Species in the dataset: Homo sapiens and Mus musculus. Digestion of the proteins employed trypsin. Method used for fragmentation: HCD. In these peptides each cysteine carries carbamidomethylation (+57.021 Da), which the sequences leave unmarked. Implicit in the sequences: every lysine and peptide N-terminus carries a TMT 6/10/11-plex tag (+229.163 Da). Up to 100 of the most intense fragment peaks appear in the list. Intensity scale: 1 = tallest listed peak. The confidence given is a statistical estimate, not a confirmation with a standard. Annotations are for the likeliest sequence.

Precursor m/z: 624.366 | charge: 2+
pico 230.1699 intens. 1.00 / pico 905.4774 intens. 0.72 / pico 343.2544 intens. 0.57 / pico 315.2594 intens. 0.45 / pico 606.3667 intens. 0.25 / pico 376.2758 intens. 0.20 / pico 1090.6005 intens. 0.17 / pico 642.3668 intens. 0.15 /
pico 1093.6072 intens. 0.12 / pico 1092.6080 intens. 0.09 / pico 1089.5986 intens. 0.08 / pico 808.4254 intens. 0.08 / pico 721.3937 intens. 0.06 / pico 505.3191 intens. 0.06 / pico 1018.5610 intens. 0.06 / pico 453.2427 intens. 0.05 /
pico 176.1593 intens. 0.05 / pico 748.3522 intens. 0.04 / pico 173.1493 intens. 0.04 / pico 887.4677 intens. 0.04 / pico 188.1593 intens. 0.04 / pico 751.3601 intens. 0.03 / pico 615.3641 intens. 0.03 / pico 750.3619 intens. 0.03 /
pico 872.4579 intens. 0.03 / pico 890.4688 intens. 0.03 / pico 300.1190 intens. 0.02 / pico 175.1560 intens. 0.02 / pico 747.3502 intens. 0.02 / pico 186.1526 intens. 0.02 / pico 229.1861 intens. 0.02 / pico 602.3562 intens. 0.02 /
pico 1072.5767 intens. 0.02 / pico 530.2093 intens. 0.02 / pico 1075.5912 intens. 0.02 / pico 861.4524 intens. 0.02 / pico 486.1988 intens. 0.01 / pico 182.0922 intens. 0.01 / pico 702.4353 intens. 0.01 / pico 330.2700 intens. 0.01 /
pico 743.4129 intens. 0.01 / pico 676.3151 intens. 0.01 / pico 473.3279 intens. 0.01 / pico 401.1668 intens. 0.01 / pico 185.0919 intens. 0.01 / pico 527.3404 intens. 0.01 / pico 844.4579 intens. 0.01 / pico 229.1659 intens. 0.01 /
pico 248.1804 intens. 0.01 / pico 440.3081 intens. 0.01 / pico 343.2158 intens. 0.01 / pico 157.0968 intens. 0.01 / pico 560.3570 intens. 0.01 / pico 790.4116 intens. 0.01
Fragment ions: internal PS-CO = 157.0968, internal PS = 185.0919, whole tag = 230.1699, internal PSD = 300.1190, a1 = 315.2594, b1 = 343.2544, y1 = 376.2758, internal PSDT = 401.1668, b2 = 440.3081, y6++ = 453.2427, y2 = 505.3191, b3 = 527.3404, internal PSDTE = 530.2093, y3 = 606.3667, prec-H2O++ = 615.3641, b4 = 642.3668, y4 = 721.3937, b5 = 743.4129, y5-H2O = 790.4116, y5 = 808.4254, a6 = 844.4579, b6 = 872.4579, y6-H2O = 887.4677, y6 = 905.4774
Rank 1: LPSDTEK, probability 0.99
Calculated monoisotopic mass: 1246.7175 Da | Matched intensity: 78% | Precursor neutral mass: 1246.717 Da